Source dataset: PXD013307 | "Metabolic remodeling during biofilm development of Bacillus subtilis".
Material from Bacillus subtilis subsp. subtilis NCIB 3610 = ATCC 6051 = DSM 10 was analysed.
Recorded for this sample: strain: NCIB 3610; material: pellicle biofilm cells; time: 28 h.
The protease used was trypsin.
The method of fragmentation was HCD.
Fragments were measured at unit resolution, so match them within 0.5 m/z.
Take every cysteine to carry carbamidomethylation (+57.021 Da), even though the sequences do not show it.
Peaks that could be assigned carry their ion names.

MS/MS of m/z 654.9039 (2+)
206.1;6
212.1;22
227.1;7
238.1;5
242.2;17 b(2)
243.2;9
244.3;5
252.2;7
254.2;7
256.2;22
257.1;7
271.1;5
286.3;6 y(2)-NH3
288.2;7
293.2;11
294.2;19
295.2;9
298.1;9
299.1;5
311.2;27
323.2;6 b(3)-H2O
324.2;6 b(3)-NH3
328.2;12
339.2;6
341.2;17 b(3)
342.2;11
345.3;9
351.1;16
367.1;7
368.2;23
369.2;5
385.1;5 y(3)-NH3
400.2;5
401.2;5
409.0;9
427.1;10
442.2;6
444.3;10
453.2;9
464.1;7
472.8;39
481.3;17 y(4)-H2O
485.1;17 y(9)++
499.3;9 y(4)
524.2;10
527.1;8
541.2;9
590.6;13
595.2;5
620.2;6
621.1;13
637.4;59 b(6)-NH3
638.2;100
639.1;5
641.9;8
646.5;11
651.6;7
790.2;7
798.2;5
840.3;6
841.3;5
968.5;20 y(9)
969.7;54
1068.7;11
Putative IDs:
1. IKVPSEGVPVRK (strong, 90%)
Modified residues: none | Molecular formula: C59H105N17O16 | Calculated monoisotopic mass: 1307.7925 Da | Precursor error: +0.6 ppm | Bond coverage: 3 of 11 | From protein: SpoIVD-associated factor A (safA, O32062) | Protein's organism: Bacillus subtilis | Neutral mass: 1307.793 Da | Order not fixed by the main ion series: I1-K2, P4-V8, P9-K12